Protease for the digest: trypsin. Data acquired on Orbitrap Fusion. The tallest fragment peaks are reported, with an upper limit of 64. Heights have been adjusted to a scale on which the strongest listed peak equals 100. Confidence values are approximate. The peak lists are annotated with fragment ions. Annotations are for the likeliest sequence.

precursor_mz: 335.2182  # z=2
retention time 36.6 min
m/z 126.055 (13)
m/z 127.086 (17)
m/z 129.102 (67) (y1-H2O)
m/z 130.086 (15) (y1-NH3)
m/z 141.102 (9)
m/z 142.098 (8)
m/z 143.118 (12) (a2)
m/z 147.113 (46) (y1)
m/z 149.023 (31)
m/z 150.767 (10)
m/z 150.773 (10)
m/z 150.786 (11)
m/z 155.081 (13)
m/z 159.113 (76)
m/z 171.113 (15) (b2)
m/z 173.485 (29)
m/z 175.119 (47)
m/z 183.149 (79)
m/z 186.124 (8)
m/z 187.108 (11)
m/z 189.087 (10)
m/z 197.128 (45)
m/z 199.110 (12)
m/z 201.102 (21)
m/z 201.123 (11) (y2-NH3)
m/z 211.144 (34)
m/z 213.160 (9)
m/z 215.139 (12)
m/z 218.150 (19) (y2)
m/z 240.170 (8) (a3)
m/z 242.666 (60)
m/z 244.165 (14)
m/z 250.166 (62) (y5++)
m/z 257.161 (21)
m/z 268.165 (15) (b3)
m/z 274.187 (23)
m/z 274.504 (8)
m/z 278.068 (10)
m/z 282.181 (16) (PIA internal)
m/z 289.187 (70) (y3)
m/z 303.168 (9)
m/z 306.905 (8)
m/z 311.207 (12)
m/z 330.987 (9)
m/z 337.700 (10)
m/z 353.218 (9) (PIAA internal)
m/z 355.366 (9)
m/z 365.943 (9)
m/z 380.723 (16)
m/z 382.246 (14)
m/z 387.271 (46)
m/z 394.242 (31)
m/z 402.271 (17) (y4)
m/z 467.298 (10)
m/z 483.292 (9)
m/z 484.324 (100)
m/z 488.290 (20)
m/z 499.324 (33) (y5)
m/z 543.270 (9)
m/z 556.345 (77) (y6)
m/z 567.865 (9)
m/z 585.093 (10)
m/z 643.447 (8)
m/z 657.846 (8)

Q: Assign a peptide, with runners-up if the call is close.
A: LGPIAAK (99%)

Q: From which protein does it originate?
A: aspartate-semialdehyde dehydrogenase (CHLRE_09g389689v5, A8J173), residues 111 to 117.

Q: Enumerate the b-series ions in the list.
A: b2 and b3.

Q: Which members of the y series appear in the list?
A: y1, y2, y3, y4, y5 and y6.

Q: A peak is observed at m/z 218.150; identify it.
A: You are looking at y2 at m/z 218.150, which corresponds to the last 2 residues (AK), charge 1+.